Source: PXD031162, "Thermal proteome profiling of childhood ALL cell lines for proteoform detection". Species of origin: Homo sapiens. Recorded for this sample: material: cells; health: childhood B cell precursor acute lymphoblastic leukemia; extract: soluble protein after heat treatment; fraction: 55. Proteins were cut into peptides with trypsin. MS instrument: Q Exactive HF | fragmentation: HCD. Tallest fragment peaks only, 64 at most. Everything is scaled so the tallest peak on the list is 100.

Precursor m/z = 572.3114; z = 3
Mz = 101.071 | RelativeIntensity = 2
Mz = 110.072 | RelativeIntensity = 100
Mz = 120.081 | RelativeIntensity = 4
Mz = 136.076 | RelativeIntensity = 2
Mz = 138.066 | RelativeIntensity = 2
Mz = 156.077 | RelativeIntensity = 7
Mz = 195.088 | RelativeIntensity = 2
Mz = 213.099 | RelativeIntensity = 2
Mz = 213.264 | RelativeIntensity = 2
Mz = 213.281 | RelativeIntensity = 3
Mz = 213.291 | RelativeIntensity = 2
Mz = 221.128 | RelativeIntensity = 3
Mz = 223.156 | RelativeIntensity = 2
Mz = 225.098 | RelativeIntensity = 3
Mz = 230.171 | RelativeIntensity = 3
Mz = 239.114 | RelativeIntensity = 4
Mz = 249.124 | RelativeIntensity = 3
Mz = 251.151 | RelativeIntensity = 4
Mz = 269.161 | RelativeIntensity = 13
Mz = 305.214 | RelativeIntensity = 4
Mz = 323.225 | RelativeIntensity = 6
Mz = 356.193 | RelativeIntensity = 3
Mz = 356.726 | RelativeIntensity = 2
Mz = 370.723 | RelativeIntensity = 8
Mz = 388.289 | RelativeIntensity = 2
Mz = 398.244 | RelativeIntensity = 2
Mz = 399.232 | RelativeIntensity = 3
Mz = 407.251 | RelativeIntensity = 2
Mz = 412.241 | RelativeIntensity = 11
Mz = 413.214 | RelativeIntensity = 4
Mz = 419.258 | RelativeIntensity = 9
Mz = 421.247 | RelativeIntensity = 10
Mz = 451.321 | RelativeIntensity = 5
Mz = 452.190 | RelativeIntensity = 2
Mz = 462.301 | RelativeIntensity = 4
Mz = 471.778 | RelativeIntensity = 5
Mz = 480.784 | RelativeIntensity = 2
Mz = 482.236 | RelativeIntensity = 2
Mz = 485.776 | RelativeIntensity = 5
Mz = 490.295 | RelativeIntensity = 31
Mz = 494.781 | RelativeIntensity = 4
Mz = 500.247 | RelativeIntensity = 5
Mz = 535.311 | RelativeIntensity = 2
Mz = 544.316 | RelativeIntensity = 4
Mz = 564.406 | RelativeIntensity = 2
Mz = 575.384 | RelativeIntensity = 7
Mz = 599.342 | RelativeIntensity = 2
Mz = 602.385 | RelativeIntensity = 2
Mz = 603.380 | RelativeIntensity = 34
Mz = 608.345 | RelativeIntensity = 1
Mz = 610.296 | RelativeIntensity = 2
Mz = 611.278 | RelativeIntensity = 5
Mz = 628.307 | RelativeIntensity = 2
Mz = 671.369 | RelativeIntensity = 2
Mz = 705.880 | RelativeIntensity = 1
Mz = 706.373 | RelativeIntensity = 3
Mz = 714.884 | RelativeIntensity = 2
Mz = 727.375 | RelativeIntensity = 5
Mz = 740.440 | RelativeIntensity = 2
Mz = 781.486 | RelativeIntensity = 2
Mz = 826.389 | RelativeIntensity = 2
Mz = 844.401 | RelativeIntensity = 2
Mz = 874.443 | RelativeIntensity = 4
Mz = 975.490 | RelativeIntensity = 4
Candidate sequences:
  [TMTpro]-NAIHTFVQSGSHL	0.99
Elemental formula: C70[13C]7H120N20[15N]2O22
Intensity explained: 82%
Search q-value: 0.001
Protein's organism: Homo sapiens
Observed mass: 1713.912 Da
Termini: one end was not made by the enzyme
Order not fixed by the main ion series: H12-L13
Fragment annotation:
Mz = 101.071 | RelativeIntensity = 2 | ann = immonium Q
Mz = 110.072 | RelativeIntensity = 100 | ann = immonium H
Mz = 120.081 | RelativeIntensity = 4 | ann = immonium F
Mz = 136.076 | RelativeIntensity = 2 | ann = none
Mz = 138.066 | RelativeIntensity = 2 | ann = none
Mz = 156.077 | RelativeIntensity = 7 | ann = none
Mz = 195.088 | RelativeIntensity = 2 | ann = none
Mz = 213.099 | RelativeIntensity = 2 | ann = none
Mz = 213.264 | RelativeIntensity = 2 | ann = none
Mz = 213.281 | RelativeIntensity = 3 | ann = none
Mz = 213.291 | RelativeIntensity = 2 | ann = none
Mz = 221.128 | RelativeIntensity = 3 | ann = internal TF-CO
Mz = 223.156 | RelativeIntensity = 2 | ann = none
Mz = 225.098 | RelativeIntensity = 3 | ann = internal SH
Mz = 230.171 | RelativeIntensity = 3 | ann = none
Mz = 239.114 | RelativeIntensity = 4 | ann = internal HT
Mz = 249.124 | RelativeIntensity = 3 | ann = internal TF
Mz = 251.151 | RelativeIntensity = 4 | ann = y2-H2O
Mz = 269.161 | RelativeIntensity = 13 | ann = y2
Mz = 305.214 | RelativeIntensity = 4 | ann = intact tag
Mz = 323.225 | RelativeIntensity = 6 | ann = none
Mz = 356.193 | RelativeIntensity = 3 | ann = y3
Mz = 356.726 | RelativeIntensity = 2 | ann = none
Mz = 370.723 | RelativeIntensity = 8 | ann = b4^2
Mz = 388.289 | RelativeIntensity = 2 | ann = none
Mz = 398.244 | RelativeIntensity = 2 | ann = none
Mz = 399.232 | RelativeIntensity = 3 | ann = none
Mz = 407.251 | RelativeIntensity = 2 | ann = none
Mz = 412.241 | RelativeIntensity = 11 | ann = b5-H2O^2
Mz = 413.214 | RelativeIntensity = 4 | ann = y4
Mz = 419.258 | RelativeIntensity = 9 | ann = b1
Mz = 421.247 | RelativeIntensity = 10 | ann = b5^2
Mz = 451.321 | RelativeIntensity = 5 | ann = none
Mz = 452.190 | RelativeIntensity = 2 | ann = none
Mz = 462.301 | RelativeIntensity = 4 | ann = a2
Mz = 471.778 | RelativeIntensity = 5 | ann = none
Mz = 480.784 | RelativeIntensity = 2 | ann = none
Mz = 482.236 | RelativeIntensity = 2 | ann = y5-H2O
Mz = 485.776 | RelativeIntensity = 5 | ann = b6-H2O^2
Mz = 490.295 | RelativeIntensity = 31 | ann = b2
Mz = 494.781 | RelativeIntensity = 4 | ann = b6^2
Mz = 500.247 | RelativeIntensity = 5 | ann = y5
Mz = 535.311 | RelativeIntensity = 2 | ann = b7-H2O^2
Mz = 544.316 | RelativeIntensity = 4 | ann = b7^2
Mz = 564.406 | RelativeIntensity = 2 | ann = none
Mz = 575.384 | RelativeIntensity = 7 | ann = a3
Mz = 599.342 | RelativeIntensity = 2 | ann = b8-H2O^2
Mz = 602.385 | RelativeIntensity = 2 | ann = none
Mz = 603.380 | RelativeIntensity = 34 | ann = b3
Mz = 608.345 | RelativeIntensity = 1 | ann = b8^2
Mz = 610.296 | RelativeIntensity = 2 | ann = y6-H2O
Mz = 611.278 | RelativeIntensity = 5 | ann = y6-NH3
Mz = 628.307 | RelativeIntensity = 2 | ann = y6
Mz = 671.369 | RelativeIntensity = 2 | ann = b10-H2O^2
Mz = 705.880 | RelativeIntensity = 1 | ann = none
Mz = 706.373 | RelativeIntensity = 3 | ann = none
Mz = 714.884 | RelativeIntensity = 2 | ann = b11-H2O^2
Mz = 727.375 | RelativeIntensity = 5 | ann = y7
Mz = 740.440 | RelativeIntensity = 2 | ann = b4
Mz = 781.486 | RelativeIntensity = 2 | ann = none
Mz = 826.389 | RelativeIntensity = 2 | ann = none
Mz = 844.401 | RelativeIntensity = 2 | ann = none
Mz = 874.443 | RelativeIntensity = 4 | ann = y8
Mz = 975.490 | RelativeIntensity = 4 | ann = y9